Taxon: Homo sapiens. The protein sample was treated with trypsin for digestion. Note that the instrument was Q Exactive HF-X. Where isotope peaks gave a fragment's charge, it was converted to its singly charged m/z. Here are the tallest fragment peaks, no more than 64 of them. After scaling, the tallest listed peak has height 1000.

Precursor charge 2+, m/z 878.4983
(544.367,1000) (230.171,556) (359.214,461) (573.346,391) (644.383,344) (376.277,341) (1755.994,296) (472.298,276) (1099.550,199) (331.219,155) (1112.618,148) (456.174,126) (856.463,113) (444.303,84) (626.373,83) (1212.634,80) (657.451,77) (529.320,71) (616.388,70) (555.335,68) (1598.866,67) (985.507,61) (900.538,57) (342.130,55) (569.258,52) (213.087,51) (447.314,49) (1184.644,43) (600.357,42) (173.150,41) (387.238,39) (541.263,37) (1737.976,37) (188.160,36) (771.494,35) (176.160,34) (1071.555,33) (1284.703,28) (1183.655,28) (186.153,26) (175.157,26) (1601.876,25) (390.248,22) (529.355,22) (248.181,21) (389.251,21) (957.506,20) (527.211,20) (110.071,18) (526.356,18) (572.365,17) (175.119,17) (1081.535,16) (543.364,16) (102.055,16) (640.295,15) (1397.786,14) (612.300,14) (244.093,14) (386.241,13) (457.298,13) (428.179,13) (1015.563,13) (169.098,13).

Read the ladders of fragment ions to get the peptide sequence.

The precursor sits at m/z 878.4983 with charge 2+, so the neutral mass is 1754.982 Da.

y series, reading in from the C-terminus, initial value water plus a proton (19.018):
y1 376.277: +357.259 = K(+229.16)
y2 447.314: +71.037 = A
y3 544.367: +97.053 = P
y4 657.451: +113.084 = L/I
y5 771.494: +114.043 = N
y6 900.538: +129.044 = E
y7 1015.563: +115.025 = D
y8 1112.618: +97.055 = P
y9 1183.655: +71.037 = A
y10 1284.703: +101.048 = T
y11 1397.786: +113.083 = L/I
Delta (MH+ - last y): 358.20 = E with the terminal +229.16

Stepping through the b ions from the N-terminus, beginning from a proton (1.007):
b1 359.214: +358.207 = E with the terminal +229.16
b2 472.298: +113.084 = L/I
b3 573.346: +101.048 = T
b4 644.383: +71.037 = A
b6 856.463: +212.080 = a gap that may be D + P (this step gives no order)
b7 985.507: +129.044 = E
b8 1099.550: +114.043 = N
b9 1212.634: +113.084 = L/I
MH+ - H2O - last b ion: 525.34 = residues left unassigned

The matched peptide is [TMT6plex]-ELTAPDENIPAK[TMT6plex], calculated mass 1754.982 Da. Telling L from I takes more than these masses.

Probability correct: 0.99
Assigned peaks: immonium E = 102.055, int. AP = 169.098, int. PD = 213.087, whole tag = 230.171, int. EN = 244.093, a1 = 331.219, int. PDE = 342.130, b1 = 359.214, y1 = 376.277, a2 = 444.303, y2 = 447.314, int. PDEN = 456.174, b2 = 472.298, y3-H2O = 526.356, y3 = 544.367, b3-H2O = 555.335, int. PDENI = 569.258, b3 = 573.346, a4 = 616.388, b4-H2O = 626.373, b4 = 644.383, y4 = 657.451, y5 = 771.494, b6 = 856.463, y6 = 900.538, a7 = 957.506, b7 = 985.507, y7 = 1015.563, a8 = 1071.555, b8-H2O = 1081.535, b8 = 1099.550, y8 = 1112.618, y9 = 1183.655, a9 = 1184.644, b9 = 1212.634, y10 = 1284.703, y11 = 1397.786, precursor = 1755.994